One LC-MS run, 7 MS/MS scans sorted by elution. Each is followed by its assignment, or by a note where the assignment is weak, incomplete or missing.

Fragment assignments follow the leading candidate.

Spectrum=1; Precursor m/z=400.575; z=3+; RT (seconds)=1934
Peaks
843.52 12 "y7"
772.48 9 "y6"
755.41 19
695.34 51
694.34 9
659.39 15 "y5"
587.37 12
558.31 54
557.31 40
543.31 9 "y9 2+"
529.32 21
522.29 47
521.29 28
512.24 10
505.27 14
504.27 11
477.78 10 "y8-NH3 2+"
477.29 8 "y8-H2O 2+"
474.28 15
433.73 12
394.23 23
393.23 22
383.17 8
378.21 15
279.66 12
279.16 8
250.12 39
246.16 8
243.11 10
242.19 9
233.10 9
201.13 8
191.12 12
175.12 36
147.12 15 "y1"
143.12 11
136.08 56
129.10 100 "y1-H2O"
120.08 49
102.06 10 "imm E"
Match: INQAIENLRK picked at isotope +1
Match confidence: good
Mods: none | Molecular formula: C51H91N17O16 | Explained intensity: 22%

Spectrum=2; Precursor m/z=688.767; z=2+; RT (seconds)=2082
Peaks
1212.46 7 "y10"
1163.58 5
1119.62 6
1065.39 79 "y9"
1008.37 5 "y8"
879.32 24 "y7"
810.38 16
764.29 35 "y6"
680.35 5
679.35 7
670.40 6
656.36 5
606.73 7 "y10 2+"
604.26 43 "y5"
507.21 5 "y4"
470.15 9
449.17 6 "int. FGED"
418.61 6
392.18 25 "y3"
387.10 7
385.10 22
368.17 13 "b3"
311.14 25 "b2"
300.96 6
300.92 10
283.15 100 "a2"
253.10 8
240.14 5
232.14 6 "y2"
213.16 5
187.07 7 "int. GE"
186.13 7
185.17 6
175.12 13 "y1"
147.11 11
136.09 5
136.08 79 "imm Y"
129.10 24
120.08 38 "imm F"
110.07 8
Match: YFGEDC(cam)PDC(cam)GR picked at isotope +1
Match confidence: firm
Mods: carbamidomethylation on C6 and carbamidomethylation on C9 | Molecular formula: C56H78N16O21S2 | Explained intensity: 73%

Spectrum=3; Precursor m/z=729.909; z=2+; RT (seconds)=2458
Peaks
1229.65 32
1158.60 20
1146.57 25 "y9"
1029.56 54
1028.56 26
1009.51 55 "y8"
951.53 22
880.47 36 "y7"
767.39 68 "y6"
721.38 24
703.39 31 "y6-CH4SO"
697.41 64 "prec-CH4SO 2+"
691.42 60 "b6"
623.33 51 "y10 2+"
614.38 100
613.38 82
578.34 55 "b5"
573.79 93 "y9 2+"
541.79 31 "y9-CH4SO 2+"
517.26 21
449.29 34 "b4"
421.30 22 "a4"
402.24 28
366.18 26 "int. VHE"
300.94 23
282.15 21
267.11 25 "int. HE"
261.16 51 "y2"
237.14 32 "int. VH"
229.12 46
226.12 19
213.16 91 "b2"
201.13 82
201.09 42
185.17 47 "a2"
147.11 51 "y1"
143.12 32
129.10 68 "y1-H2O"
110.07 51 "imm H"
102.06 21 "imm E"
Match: IVVHELPYM(ox)VNK picked at isotope +1
Match confidence: firm
Mods: oxidation on M9 | Molecular formula: C67H108N16O18S | Explained intensity: 62%

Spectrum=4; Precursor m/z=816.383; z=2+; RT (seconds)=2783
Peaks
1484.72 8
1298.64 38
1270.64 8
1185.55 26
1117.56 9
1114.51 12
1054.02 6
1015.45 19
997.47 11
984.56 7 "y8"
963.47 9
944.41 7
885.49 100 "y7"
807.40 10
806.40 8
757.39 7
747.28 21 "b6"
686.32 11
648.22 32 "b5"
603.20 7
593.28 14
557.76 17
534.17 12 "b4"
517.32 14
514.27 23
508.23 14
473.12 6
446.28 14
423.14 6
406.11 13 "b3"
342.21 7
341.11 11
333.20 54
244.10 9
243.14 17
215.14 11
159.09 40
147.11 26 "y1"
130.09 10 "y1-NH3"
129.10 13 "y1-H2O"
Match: C(pyrocam)FDQNVPEEINRK
Match confidence: tentative

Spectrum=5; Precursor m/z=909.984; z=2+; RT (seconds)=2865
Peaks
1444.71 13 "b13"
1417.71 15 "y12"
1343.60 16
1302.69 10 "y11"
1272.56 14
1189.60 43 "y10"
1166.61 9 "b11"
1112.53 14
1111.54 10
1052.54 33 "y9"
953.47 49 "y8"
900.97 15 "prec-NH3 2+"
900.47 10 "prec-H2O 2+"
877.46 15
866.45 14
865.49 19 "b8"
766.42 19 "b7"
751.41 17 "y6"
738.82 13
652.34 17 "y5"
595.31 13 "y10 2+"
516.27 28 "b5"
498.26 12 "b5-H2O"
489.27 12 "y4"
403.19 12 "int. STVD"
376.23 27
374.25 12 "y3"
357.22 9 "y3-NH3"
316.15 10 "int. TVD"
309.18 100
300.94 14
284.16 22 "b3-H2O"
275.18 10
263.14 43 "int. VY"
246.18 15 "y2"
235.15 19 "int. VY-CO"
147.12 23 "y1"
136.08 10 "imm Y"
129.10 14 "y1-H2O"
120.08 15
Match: ISTVDIHVSDVYDQVK picked at isotope +1
Match confidence: firm
Mods: none | Molecular formula: C80H128N20O28 | Explained intensity: 67%

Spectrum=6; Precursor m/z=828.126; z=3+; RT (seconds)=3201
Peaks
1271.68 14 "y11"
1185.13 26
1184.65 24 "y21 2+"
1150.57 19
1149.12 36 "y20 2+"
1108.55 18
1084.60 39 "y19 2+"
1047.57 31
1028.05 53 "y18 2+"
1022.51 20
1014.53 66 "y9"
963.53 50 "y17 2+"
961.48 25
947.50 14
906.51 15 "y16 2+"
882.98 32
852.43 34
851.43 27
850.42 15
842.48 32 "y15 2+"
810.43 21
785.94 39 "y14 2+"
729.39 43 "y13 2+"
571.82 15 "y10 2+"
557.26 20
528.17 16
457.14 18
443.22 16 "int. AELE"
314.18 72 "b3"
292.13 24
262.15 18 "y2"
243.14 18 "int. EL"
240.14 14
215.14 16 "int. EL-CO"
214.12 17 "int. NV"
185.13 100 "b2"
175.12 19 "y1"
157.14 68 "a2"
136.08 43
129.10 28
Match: IAELENQLLSVEKPNVEIAESR picked at isotope +1
Match confidence: firm
Mods: none | Molecular formula: C107H181N29O38 | Explained intensity: 63%

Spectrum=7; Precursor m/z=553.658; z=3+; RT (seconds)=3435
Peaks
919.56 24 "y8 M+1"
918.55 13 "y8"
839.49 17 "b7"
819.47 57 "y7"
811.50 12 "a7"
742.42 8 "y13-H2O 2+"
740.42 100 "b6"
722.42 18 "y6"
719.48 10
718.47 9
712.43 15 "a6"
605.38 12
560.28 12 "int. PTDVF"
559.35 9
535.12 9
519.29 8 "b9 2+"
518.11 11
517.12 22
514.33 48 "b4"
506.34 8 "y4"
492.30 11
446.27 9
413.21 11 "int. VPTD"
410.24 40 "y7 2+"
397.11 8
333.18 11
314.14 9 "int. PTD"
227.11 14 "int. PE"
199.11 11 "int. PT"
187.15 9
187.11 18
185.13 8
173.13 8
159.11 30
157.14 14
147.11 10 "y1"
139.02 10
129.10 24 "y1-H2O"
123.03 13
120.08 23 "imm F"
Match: RLLMPEVPTDVFIK picked at isotope +1
Match confidence: firm
Mods: none | Molecular formula: C77H128N18O20S | Explained intensity: 68%

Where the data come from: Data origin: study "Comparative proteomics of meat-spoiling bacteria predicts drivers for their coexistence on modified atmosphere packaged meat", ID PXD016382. The sample: material: bacterial cells; medium: meat simulation medium; time: exponential growth phase. Protein cleavage by trypsin. Tandem mass spectra were obtained on Q Exactive HF-X by means of HCD fragmentation.